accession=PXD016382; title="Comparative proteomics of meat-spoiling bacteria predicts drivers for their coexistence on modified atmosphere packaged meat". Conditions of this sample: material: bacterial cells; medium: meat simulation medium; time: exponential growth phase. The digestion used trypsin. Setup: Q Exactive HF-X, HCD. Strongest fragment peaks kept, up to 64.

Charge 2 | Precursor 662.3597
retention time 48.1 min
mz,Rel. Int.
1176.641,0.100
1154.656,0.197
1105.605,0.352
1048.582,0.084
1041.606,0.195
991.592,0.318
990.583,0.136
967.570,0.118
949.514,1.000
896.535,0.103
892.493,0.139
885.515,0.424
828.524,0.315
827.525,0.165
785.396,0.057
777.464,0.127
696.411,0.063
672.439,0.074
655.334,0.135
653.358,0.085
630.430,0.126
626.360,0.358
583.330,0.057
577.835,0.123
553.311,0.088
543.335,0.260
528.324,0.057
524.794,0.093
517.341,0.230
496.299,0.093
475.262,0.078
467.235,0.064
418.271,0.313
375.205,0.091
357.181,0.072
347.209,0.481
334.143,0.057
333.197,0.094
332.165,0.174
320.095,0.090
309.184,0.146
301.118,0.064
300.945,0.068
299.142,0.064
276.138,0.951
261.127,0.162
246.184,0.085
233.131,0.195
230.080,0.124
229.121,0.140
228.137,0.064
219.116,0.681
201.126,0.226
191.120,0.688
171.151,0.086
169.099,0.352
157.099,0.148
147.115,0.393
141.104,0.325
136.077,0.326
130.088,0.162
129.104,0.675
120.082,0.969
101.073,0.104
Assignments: 120.082 (imm(F)), 129.104 (y1-H2O), 130.088 (y1-NH3), 147.115 (y1), 157.099 (internal GV), 191.120 (a2), 201.126 (internal TV), 219.116 (b2), 228.137 (internal AGV), 246.184 (y2), 276.138 (b3), 320.095 (internal GDM(ox)), 375.205 (b4), 418.271 (y4), 475.262 (y9^2), 517.341 (y5), 524.794 (y10^2), 553.311 (y11^2), 630.430 (y6), 653.358 (p-H2O^2), 777.464 (y7), 885.515 (y9-CH4SO), 892.493 (y8), 949.514 (y9), 1041.606 (y11-CH4SO), 1048.582 (y10), 1105.605 (y11), 1176.641 (y12)
Proposed sequence: FAGVGDM(ox)IVATVK [very strong, 99%]
Chemical formula: C59H98N14O18S
Theoretical neutral mass: 1322.6904 Da
Precursor mass error: +10.9 ppm
Matched intensity: 60%
Cleavages seen: 11 of 12
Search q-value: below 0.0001
Protein match: Large ribosomal subunit protein uL14 (rplN, A0AB35G093)
Protein positions: 32-44
Protein's organism: Leuconostoc gelidum
Observed mass: 1322.705 Da